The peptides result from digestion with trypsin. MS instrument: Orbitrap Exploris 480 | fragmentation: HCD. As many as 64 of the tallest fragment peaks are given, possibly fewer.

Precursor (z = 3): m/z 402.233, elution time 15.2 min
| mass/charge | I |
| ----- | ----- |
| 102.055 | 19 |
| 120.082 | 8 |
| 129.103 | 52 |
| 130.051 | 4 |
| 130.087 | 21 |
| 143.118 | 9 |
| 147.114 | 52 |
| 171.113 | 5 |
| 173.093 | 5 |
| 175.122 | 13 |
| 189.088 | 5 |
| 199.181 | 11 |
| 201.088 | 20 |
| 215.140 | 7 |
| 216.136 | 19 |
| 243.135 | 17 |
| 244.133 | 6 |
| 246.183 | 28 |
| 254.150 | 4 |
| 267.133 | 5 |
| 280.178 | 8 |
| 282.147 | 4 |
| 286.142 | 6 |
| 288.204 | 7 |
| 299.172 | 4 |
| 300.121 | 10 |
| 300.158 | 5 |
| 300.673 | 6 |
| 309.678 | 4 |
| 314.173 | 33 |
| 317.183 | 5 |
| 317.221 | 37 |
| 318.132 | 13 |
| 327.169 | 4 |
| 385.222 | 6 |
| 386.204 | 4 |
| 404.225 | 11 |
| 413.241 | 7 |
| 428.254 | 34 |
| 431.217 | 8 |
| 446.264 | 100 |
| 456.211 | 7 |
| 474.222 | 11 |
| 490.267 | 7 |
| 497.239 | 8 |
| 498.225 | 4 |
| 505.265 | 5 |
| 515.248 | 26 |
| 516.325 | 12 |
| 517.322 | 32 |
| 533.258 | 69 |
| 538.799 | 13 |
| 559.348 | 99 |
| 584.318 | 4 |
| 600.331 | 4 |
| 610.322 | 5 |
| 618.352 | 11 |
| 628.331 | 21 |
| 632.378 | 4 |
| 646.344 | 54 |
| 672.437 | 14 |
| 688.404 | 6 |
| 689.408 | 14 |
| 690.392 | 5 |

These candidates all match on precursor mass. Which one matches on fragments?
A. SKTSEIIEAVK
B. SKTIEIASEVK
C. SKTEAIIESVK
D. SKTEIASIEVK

Chosen: A (SKTSEIIEAVK).

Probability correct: 99%
Fragment assignments:
  147.114 y(1)
  246.183 y(2)
  317.221 y(3)
  446.264 y(4)
  559.348 y(5)
  280.178 y(5)^2
  672.437 y(6)
  216.136 b(2)
  317.183 b(3)
  533.258 b(5)
  267.133 b(5)^2
  646.344 b(6)
  129.103 y(1)-H2O
  130.087 y(1)-NH3
  428.254 y(4)-H2O
  299.172 b(3)-H2O
  300.158 b(3)-NH3
  386.204 b(4)-H2O
  515.248 b(5)-H2O
  628.331 b(6)-H2O
  505.265 a(5)
  618.352 a(6)
  143.118 internal AV-CO
  171.113 internal AV
  173.093 internal EA-CO
  189.088 internal TS
  201.088 internal EA
  215.140 internal EI-CO
  243.135 internal EI
  300.121 internal TSE-H2O
  314.173 internal IEA
  318.132 internal TSE
  413.241 internal IEAV
  431.217 internal TSEI
  102.055 imm E